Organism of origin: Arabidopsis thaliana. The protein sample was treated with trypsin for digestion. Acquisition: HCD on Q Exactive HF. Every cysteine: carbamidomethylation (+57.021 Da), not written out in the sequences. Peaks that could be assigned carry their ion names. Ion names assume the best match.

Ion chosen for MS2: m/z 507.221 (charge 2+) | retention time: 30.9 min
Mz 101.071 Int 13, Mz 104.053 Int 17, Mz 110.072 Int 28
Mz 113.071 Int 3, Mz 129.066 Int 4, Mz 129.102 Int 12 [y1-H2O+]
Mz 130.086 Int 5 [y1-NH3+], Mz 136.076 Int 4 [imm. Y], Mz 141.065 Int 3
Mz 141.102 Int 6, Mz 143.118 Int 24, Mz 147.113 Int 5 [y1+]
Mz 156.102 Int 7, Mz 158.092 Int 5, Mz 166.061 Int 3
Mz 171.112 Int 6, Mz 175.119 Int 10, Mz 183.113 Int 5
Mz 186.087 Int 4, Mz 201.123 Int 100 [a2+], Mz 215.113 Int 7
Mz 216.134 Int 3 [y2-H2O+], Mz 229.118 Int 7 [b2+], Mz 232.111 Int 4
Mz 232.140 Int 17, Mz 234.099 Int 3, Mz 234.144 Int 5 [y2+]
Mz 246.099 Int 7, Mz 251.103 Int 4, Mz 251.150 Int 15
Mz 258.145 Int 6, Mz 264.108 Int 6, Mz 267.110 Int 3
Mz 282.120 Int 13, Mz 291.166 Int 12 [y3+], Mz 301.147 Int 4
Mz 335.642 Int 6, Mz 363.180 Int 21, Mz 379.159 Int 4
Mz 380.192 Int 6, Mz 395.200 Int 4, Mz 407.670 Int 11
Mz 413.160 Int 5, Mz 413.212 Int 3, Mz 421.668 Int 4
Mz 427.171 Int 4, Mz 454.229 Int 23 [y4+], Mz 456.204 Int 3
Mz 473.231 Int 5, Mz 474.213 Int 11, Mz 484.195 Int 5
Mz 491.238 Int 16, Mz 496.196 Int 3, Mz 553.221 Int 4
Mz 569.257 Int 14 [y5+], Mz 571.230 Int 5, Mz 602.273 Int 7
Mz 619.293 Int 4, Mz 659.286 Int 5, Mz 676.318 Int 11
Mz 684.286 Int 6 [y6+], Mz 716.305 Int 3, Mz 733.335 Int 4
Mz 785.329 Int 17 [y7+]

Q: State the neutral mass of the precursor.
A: 1012.427 Da [(m/z − 1.00728) × 2].

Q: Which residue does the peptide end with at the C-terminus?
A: K, lysine.

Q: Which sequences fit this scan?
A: DITDN[Deamidated]YGSK
ID confidence: almost certain
Could also be: n/a

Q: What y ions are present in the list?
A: y1, y2, y3, y4, y5, y6 and y7.

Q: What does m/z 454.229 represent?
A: You are looking at y4+ at m/z 454.229, which corresponds to the last 4 residues (YGSK), charge 1+.

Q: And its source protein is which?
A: Receptor-like cytoplasmic kinase 1 (CARK1, Q9LUT0), residues 64 to 72 (not unique: other genes encoding it, 3).

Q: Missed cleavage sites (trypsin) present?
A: Missed sites: 0.